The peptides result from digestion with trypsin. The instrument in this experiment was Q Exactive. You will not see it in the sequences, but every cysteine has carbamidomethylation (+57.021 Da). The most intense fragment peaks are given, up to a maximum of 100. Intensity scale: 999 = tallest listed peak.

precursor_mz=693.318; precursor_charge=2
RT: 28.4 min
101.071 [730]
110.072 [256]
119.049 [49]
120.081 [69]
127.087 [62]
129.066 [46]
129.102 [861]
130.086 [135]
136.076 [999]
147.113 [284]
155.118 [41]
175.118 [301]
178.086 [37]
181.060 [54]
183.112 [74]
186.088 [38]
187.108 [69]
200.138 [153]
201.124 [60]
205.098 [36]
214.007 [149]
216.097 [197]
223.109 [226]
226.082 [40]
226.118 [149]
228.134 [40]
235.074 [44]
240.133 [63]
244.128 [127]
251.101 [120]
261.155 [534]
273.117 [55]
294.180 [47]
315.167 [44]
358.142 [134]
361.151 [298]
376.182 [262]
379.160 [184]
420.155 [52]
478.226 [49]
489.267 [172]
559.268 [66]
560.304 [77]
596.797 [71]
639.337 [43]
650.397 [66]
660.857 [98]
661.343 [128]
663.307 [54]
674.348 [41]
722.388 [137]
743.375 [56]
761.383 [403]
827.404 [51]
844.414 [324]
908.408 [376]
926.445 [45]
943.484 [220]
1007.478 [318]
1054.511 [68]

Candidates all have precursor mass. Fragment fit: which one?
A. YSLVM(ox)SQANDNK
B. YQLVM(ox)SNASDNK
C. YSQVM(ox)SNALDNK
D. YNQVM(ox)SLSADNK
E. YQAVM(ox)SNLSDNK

Choice C, YSQVM(ox)SNALDNK. Matched b and y ions by option: 4 for A, 3 for B, 12 for C, 3 for D and 3 for E.

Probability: 90%
Identified fragments:
mz,ion
136.076,imm Y
129.102,y1-H2O
101.071,imm Q
261.155,y2
761.383,y7
908.408,y8
844.414,y8-CH4SO
1007.478,y9
361.151,b3-H2O
147.113,y1
376.182,y3
223.109,a2
943.484,y9-CH4SO
216.097,int(SQ)
379.160,b3
489.267,y4
200.138,int(QV-CO)
130.086,y1-NH3
244.128,y2-NH3
251.101,b2
560.304,y5
559.268,y10-H2O^2
743.375,y7-H2O
273.117,int(SNA)
420.155,int(M(ox)SNA)
478.226,b4
315.167,int(SQV)
235.074,int(M(ox)S)
674.348,y6
228.134,int(QV)
186.088,int(NA)